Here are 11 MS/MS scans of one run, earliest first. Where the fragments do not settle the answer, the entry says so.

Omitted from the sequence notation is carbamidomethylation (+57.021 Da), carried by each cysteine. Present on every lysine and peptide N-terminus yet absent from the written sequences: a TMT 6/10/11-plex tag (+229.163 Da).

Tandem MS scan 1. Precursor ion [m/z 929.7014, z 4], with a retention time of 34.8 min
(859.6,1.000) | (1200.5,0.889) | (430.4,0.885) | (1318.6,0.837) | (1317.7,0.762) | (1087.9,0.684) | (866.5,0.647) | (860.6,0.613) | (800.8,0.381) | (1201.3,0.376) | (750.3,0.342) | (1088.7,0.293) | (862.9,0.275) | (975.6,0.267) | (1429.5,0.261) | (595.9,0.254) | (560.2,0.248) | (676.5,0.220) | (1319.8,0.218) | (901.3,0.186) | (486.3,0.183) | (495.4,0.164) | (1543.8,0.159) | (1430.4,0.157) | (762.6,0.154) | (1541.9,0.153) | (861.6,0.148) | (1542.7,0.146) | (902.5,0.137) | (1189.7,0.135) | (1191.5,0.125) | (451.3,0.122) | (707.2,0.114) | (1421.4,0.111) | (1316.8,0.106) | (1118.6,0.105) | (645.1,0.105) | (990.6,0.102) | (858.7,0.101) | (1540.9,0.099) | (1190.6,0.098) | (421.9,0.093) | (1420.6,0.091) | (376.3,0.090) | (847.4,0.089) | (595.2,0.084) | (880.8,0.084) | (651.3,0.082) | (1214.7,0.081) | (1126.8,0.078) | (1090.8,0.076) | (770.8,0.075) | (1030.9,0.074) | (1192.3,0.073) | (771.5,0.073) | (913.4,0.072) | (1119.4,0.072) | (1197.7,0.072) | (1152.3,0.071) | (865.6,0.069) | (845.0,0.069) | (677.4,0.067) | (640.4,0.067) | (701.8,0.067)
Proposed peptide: DGGGENTEEAQPQPQPQPQPQAQSQPPSSN[+0.9840]K
Confidence in the match: moderate, 80%
Ion assignments: 859.6 [y6] | 1200.5 [y20^2+] | 430.4 [y6^2+] | 1317.7 [b11] | 1087.9 [y18^2+] | 750.3 [y12^2+] | 862.9 [y14^2+] | 1429.5 [b25^2+] | 762.6 [y5] | 1189.7 [b10] | 1118.6 [b9] | 1190.6 [b10 isotope] | 376.3 [y1] | 1119.4 [b9 isotope] | 701.8 [y11^2+]

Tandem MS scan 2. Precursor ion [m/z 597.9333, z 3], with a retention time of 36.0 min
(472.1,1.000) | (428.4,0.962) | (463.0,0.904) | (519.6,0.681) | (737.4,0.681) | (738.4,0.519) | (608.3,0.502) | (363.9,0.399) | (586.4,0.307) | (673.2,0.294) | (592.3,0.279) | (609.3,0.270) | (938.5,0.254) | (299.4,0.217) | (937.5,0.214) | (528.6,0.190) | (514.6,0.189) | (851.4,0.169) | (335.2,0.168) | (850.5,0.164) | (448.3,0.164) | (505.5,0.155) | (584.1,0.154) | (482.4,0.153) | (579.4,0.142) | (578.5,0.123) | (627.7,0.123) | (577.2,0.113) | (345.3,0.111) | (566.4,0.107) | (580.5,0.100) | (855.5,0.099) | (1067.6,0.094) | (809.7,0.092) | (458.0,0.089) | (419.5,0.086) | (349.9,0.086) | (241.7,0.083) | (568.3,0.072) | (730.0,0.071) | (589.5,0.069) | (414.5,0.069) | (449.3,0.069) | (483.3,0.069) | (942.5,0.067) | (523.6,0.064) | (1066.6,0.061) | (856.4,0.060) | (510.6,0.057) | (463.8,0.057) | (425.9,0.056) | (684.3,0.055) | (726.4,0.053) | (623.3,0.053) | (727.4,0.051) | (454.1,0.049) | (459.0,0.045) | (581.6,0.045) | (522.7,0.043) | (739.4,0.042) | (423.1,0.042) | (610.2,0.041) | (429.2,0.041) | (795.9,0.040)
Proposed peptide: N[+0.9840]HDEESLECLCR
Confidence in the match: very strong, 98%
Ion assignments: 472.1 [b6^2+] | 428.4 [b5^2+] | 463.0 [b6-H2O^2+] | 519.6 [b7-H2O^2+] | 737.4 [y5] | 608.3 [y4] | 363.9 [b4^2+] | 673.2 [b9^2+] | 592.3 [prec-H2O^3+] | 299.4 [b3^2+] | 937.5 [y7] | 528.6 [b7^2+] | 335.2 [y2] | 850.5 [y6] | 448.3 [y3] | 584.1 [b8-H2O^2+] | 482.4 [b2] | 345.3 [b1] | 855.5 [b5] | 809.7 [b11^2+] | 241.7 [b2^2+] | 589.5 [y9-H2O^2+] | 449.3 [y3 isotope] | 942.5 [b6] | 1066.6 [y8] | 856.4 [b5 isotope] | 425.9 [y6^2+] | 726.4 [b4]

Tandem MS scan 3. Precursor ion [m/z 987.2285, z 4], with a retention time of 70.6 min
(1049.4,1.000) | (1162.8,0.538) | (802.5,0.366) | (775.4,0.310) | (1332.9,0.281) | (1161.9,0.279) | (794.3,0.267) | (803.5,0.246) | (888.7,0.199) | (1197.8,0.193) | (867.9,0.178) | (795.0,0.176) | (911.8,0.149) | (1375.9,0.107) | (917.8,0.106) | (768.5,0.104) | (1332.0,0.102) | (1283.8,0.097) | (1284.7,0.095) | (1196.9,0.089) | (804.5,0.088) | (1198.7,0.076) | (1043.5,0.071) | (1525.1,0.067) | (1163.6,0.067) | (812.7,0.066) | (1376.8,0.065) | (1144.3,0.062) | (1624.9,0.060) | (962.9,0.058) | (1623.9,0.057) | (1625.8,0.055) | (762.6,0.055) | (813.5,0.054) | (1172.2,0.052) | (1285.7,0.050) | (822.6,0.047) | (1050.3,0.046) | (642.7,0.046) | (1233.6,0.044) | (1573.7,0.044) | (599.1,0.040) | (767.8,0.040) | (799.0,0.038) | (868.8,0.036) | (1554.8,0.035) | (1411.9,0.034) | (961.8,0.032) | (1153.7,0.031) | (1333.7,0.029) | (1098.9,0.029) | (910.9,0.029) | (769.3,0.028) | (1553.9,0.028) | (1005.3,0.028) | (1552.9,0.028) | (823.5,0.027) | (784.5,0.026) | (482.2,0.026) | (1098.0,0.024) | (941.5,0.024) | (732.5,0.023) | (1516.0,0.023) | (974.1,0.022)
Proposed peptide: AGQ[+0.9840]GTSAPPEASPTAAPESSTSFPPAPTSGM[+15.9949]SHPPPAAR
Confidence in the match: very weak, 20%
Not ruled out: AGQGTSAPPEASPTAAPESSTSFPPAPTSGM[+15.9949]SHPPPAAR at M+1 - very weak, 10%; AGQGTSAPPEASPTAAPESSTSFPPAPTSGM[+15.9949]SHPPPAAR[+0.9840] - very weak, 5%
Ion assignments (top candidate): 1161.9 [y23^2+] | 794.3 [y16^2+] | 1332.0 [y27^2+] | 1196.9 [y24^2+ or y37^3+] | 1005.3 [y20^2+] | 732.5 [b6]

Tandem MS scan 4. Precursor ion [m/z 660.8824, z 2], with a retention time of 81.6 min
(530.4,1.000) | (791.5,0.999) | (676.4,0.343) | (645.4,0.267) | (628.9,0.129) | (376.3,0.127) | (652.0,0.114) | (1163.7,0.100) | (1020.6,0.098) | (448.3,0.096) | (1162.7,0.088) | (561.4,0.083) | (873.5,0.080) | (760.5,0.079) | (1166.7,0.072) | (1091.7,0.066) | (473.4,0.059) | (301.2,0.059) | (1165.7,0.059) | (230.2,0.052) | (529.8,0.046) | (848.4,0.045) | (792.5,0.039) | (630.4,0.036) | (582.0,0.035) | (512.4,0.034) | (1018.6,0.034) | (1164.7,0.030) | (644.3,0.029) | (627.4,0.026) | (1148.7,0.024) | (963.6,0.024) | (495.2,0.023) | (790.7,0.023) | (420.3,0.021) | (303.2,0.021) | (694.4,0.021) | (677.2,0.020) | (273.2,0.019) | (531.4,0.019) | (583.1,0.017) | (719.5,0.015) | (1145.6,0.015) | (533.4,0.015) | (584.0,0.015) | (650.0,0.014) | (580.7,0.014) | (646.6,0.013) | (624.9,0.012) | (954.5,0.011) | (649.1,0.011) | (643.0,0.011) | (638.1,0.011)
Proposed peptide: AFLDN[+0.9840]GPK
Confidence in the match: very strong, 99%
Ion assignments: 530.4 [y3] | 791.5 [b5] | 676.4 [b4] | 645.4 [y4] | 376.3 [y1] | 652.0 [prec-H2O^2+] | 1020.6 [y7] | 448.3 [b2] | 561.4 [b3] | 873.5 [y6] | 760.5 [y5] | 473.4 [y2] | 301.2 [b1] | 848.4 [b6] | 792.5 [b5 isotope] | 512.4 [y3-H2O] | 627.4 [y4-H2O] | 420.3 [a2] | 273.2 [a1] | 531.4 [y3 isotope] | 533.4 [a3]

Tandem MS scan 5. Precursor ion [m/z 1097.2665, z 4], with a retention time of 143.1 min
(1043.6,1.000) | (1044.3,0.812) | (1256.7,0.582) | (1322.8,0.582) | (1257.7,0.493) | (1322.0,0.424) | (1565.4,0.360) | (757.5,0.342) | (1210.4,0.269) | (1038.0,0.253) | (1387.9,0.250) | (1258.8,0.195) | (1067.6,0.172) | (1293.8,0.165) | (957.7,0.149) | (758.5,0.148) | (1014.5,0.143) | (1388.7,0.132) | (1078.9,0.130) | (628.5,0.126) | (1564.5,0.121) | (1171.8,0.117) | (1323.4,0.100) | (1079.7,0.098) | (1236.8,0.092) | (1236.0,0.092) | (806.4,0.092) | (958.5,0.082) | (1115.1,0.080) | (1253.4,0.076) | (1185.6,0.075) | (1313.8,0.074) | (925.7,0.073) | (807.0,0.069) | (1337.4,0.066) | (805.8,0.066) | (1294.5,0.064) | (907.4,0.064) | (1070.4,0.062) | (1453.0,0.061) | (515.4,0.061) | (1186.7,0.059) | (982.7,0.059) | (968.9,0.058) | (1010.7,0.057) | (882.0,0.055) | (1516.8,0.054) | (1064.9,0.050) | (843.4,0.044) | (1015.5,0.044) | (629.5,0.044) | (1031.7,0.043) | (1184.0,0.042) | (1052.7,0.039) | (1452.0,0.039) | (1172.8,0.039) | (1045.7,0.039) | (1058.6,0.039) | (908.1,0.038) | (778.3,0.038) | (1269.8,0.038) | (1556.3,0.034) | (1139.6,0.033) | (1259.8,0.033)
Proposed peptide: EGVIEPDTDAPQEMGDENAEITEEMM[+15.9949]DQAN[+0.9840]DKK at M+2
Confidence in the match: weak, 60%
Not ruled out: EGVIEPDTDAPQEMGDENAEITEEMM[+15.9949]DQ[+0.9840]ANDKK at M+2 - very weak, 25%; EGVIEPDTDAPQEMGDEN[+0.9840]AEITEEMM[+15.9949]DQANDKK at M+2 - very weak, 5%
Ion assignments (top candidate): 1043.6 [y23^3+] | 1256.7 [b10] | 1257.7 [b10 isotope] | 1322.0 [y19^2+] | 757.5 [b5] | 1387.9 [y20^2+] | 1067.6 [y24^3+] | 1293.8 [y18^2+] | 957.7 [b16^2+] | 758.5 [b5 isotope] | 1014.5 [y13^2+] | 1078.9 [b18^2+ or y14^2+] | 628.5 [b4] | 1171.8 [y16^2+] | 1236.0 [b21^2+ or y17^2+] | 1185.6 [b9] | 515.4 [b3] | 1186.7 [b9 isotope] | 629.5 [b4 isotope] | 1052.7 [b8-H2O]

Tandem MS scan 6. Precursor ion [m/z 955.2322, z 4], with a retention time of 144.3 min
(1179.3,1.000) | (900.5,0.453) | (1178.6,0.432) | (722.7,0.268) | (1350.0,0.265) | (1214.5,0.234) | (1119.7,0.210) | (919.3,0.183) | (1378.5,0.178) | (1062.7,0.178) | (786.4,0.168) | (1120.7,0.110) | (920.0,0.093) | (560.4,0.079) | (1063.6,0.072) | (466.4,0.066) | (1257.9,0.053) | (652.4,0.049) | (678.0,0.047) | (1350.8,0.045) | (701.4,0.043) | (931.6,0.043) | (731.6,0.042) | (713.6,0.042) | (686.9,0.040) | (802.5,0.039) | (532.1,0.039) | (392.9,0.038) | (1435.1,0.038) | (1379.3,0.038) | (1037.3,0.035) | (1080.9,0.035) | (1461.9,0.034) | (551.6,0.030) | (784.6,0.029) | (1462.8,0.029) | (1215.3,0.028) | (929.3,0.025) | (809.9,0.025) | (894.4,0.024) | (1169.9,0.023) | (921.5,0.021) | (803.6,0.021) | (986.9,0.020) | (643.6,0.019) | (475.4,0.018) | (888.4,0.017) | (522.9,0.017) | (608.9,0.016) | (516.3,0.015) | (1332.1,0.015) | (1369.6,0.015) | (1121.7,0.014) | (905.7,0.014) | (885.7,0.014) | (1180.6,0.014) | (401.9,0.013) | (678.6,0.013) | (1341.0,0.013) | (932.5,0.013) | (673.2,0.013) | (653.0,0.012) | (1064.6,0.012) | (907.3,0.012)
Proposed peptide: AGSAGQTFLGPSSAPVSTDSPSLGGSQTLFHTSGQPR at M+1
Confidence in the match: strong, 85%
Ion assignments: 900.5 [y27^3+] | 1178.6 [y23^2+] | 1350.0 [y27^2+] | 1214.5 [y24^2+] | 1119.7 [b10] | 919.3 [y28^3+] | 1378.5 [y28^2+] | 1062.7 [b9] | 786.4 [y23^3+] | 1120.7 [b10 isotope] | 920.0 [y18-H2O^2+] | 1063.6 [b9 isotope] | 1257.9 [y25^2+] | 701.4 [b6] | 931.6 [b8-H2O] | 802.5 [b7] | 1435.1 [y29^2+] | 1037.3 [y20^2+] | 1080.9 [y21^2+] | 1461.9 [b14] | 1462.8 [b14 isotope] | 803.6 [b7 isotope] | 932.5 [b8-H2O isotope]

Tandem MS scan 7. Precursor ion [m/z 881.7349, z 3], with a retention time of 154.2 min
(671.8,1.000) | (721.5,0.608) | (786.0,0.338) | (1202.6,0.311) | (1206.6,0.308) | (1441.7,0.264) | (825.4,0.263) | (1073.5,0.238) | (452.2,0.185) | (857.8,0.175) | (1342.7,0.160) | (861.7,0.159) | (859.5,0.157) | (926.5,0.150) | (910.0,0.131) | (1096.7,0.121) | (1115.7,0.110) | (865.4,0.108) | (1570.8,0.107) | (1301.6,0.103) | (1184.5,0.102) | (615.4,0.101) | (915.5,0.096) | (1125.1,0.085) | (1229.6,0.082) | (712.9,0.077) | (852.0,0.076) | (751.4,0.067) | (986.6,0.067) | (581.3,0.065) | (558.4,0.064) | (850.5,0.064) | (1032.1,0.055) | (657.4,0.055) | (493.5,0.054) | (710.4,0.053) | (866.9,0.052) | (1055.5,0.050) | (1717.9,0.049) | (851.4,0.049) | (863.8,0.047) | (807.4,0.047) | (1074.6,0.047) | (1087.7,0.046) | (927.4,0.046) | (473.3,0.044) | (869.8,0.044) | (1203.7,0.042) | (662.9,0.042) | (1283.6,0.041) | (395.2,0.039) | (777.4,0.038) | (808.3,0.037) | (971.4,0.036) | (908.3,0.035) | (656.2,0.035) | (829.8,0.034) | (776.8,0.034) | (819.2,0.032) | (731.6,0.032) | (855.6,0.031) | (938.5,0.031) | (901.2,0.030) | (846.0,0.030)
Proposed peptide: ENPSEEAQ[+0.9840]NLVEFTDEEGYGR
Confidence in the match: strong, 90%
Not ruled out: ENPSEEAQN[+0.9840]LVEFTDEEGYGR - very weak, 10%
These differ only in where the modification sits.
Ion assignments (top candidate): 671.8 [b10^2+] | 721.5 [b11^2+] | 786.0 [b12^2+] | 1202.6 [y10] | 1206.6 [b19^2+] | 1441.7 [b11] | 825.4 [y7] | 1073.5 [y9] | 452.2 [y4] | 1342.7 [b10] | 859.5 [b13^2+] | 926.5 [y8] | 910.0 [b14^2+] | 1096.7 [b17^2+] | 1115.7 [b8] | 1570.8 [b12] | 1301.6 [y11] | 1184.5 [y10-H2O] | 615.4 [b9^2+] | 915.5 [b6] | 1125.1 [b18^2+] | 1229.6 [b9] | 986.6 [b7] | 581.3 [y5] | 850.5 [b13-H2O^2+] | 1032.1 [b16^2+] | 657.4 [b4] | 710.4 [y6] | 1055.5 [y9-H2O] | 1717.9 [b13] | 807.4 [y7-H2O] | 1074.6 [y9 isotope] | 927.4 [y8 isotope] | 473.3 [b2] | 1203.7 [y10 isotope] | 662.9 [b10-H2O^2+] | 1283.6 [y11-H2O] | 395.2 [y3] | 901.2 [b14-H2O^2+]

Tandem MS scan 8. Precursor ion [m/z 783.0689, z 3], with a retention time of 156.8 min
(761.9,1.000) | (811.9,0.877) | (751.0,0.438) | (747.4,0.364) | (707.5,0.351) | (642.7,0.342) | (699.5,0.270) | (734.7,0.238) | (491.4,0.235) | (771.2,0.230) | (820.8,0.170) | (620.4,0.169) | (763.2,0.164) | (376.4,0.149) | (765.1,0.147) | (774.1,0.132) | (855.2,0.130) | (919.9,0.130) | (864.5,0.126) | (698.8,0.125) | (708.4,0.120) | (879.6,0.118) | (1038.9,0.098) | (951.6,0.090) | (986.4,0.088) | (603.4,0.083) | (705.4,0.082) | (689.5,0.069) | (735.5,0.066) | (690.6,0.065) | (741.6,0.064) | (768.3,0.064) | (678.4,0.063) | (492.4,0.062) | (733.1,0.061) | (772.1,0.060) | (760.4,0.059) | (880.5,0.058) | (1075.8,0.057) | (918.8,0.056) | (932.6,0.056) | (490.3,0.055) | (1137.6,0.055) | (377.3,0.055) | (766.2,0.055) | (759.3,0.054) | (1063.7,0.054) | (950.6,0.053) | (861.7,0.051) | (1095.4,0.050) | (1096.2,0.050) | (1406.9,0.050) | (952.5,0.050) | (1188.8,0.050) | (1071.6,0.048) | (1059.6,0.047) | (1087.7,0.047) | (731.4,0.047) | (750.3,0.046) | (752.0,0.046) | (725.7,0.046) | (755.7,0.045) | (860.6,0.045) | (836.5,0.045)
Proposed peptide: SVDFSADGQ[+0.9840]FLATASEDK
Confidence in the match: weak, 55%
Not ruled out: SVDFSADGQFLATASEDK at M+1 - very weak, 35%
The 1 Da shift has two readings: isotope or deamidation.
Ion assignments (top candidate): 811.9 [b14-H2O^2+] | 747.4 [b5-H2O or y12-H2O^2+] | 707.5 [y4] | 642.7 [b10^2+] | 734.7 [b12^2+] | 491.4 [y2] | 820.8 [b14^2+] | 620.4 [y3] | 376.4 [y1] | 919.9 [b16-H2O^2+] | 864.5 [b15^2+] | 698.8 [y11^2+] | 708.4 [y4 isotope] | 879.6 [y6] | 951.6 [b7] | 986.4 [b17^2+] | 603.4 [y3-NH3] | 689.5 [y4-H2O] | 678.4 [b4] | 492.4 [y2 isotope] | 880.5 [y6 isotope] | 932.6 [y7-H2O] | 1137.6 [b9] | 377.3 [y1 isotope] | 1063.7 [y8] | 950.6 [y7] | 952.5 [b7 isotope] | 836.5 [b6]

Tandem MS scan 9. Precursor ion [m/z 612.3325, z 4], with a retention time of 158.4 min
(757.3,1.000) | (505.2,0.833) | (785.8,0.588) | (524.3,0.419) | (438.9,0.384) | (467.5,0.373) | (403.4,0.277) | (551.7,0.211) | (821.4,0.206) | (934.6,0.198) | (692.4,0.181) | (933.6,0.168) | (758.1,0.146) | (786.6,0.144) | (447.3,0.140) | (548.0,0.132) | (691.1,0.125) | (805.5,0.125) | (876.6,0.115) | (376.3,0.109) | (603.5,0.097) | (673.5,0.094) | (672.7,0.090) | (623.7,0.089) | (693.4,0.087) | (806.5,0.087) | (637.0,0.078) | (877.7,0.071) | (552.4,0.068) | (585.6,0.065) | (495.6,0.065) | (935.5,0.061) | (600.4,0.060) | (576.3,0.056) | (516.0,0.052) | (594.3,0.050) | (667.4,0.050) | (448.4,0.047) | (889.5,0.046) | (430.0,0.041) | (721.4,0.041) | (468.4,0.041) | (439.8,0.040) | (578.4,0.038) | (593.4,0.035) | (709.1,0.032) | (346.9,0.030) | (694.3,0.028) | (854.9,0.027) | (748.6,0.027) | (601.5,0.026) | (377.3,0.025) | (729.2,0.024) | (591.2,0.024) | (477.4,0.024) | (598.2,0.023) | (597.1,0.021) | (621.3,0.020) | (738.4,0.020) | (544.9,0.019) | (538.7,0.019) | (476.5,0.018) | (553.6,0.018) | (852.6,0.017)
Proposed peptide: YEVALAGPALELHNCMAK at M+1
Confidence in the match: strong, 95%
Ion assignments: 757.3 [y11^2+] | 505.2 [y11^3+] | 785.8 [y12^2+] | 524.3 [y12^3+] | 438.9 [b6^2+] | 467.5 [b7^2+] | 403.4 [b5^2+] | 551.7 [b9^2+ or y7^2+] | 821.4 [y13^2+] | 934.6 [b15^2+] | 692.4 [b4] | 933.6 [b7] | 447.3 [y2] | 548.0 [y13^3+] | 805.5 [b5] | 876.6 [b6] | 376.3 [y1] | 672.7 [b11^2+ or y9^2+] | 693.4 [b4 isotope] | 448.4 [y2 isotope] | 721.4 [y4-NH3] | 578.4 [y3] | 593.4 [a3] | 377.3 [y1 isotope] | 621.3 [b3] | 738.4 [y4] | 852.6 [y5]

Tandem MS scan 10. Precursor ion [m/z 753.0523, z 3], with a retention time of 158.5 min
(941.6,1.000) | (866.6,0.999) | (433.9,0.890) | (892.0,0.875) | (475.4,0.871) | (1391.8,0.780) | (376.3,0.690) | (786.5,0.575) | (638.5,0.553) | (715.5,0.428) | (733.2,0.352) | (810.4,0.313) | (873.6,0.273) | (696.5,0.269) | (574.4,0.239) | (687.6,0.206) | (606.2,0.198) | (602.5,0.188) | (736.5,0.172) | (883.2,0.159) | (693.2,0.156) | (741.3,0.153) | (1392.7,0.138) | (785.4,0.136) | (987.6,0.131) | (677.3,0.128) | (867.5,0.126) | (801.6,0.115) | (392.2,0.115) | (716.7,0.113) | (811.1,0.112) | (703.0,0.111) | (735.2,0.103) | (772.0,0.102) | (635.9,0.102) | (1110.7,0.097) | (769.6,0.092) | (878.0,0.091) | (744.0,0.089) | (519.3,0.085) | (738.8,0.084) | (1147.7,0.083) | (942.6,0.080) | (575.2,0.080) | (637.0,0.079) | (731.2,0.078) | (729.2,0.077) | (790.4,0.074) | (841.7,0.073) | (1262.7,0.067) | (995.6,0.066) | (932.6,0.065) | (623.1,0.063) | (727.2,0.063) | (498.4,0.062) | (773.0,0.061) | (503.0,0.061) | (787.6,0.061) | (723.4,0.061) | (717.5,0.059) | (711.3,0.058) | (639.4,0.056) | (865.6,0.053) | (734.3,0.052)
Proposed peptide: LCVLASNCDEPMYVK
Confidence in the match: very strong, 99%
Ion assignments: 941.6 [b14^2+] | 866.6 [y5] | 433.9 [y5^2+] | 892.0 [b13^2+] | 475.4 [y2] | 1391.8 [b10] | 376.3 [y1] | 786.5 [b5] | 638.5 [y3] | 715.5 [b4] | 810.4 [b12^2+] | 873.6 [b6] | 696.5 [b10^2+] | 574.4 [b8^2+ or a3] | 687.6 [b10-H2O^2+ or a4] | 602.5 [b3] | 736.5 [y10^2+] | 883.2 [b13-H2O^2+] | 693.2 [y9^2+] | 1392.7 [b10 isotope] | 987.6 [b7] | 867.5 [y5 isotope] | 801.6 [b12-H2O^2+] | 716.7 [b4 isotope] | 772.0 [y11^2+] | 635.9 [y8^2+] | 1110.7 [y7] | 769.6 [y4] | 878.0 [y13^2+] | 1147.7 [b8] | 1262.7 [b9] | 995.6 [y6] | 932.6 [b14-H2O^2+] | 498.4 [y6^2+] | 787.6 [b5 isotope] | 639.4 [y3 isotope]

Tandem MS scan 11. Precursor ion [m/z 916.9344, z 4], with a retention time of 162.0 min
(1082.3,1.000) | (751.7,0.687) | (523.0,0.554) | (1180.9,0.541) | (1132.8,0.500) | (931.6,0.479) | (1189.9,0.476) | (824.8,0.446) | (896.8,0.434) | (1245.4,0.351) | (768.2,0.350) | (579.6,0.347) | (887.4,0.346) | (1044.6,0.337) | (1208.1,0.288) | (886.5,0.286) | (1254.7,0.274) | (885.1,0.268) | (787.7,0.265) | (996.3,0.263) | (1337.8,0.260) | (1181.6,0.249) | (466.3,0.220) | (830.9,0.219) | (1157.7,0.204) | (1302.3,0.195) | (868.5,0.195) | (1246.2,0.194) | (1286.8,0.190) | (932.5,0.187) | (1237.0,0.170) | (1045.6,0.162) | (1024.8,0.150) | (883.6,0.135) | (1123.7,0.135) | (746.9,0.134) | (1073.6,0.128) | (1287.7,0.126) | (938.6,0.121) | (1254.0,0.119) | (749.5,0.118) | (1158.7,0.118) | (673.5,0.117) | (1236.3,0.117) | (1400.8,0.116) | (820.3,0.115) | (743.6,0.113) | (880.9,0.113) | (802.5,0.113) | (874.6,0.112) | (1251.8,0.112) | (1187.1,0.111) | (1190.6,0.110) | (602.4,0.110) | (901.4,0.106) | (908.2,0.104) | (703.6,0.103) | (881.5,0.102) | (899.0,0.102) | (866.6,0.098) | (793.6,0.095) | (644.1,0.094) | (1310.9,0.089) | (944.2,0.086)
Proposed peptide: TAAEAEEILENTN[+0.9840]GDDLIEDDEM[+15.9949]EGISHK at M+1
Confidence in the match: strong, 85%
Ion assignments: 1082.3 [y17^2+] | 751.7 [b12^2+] | 523.0 [b8^2+] | 1132.8 [y18^2+] | 931.6 [b7] | 1189.9 [y19^2+] | 824.8 [y12^2+] | 1245.4 [b21^2+] | 768.2 [y11^2+] | 579.6 [b9^2+] | 1044.6 [b8] | 996.3 [y15^2+] | 1157.7 [b9] | 1286.8 [b10] | 932.5 [b7 isotope] | 1045.6 [b8 isotope] | 1024.8 [y16^2+] | 1287.7 [b10 isotope] | 938.6 [y14^2+] | 1254.0 [y20^2+] | 1158.7 [b9 isotope] | 673.5 [b5] | 1236.3 [b21-H2O^2+] | 1400.8 [b11] | 802.5 [b6] | 602.4 [b4] | 703.6 [y10^2+] | 793.6 [y19^3+] | 1310.9 [y21^2+]

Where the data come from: Species sampled: Homo sapiens. Sample conditions: run type: fraction series; strain: Jurkat; material: cells; health: T-cell acute lymphoblastic leukemia cell line; time: 4 hours; tmt channels: vehicle (DMSO) x3, ALV1 1 µM, ALV2 1 µM; fraction: 21. Digested with trypsin. Precursors were fragmented using CID; instrument: Orbitrap Fusion Lumos. Fragment tolerance: 0.5 m/z.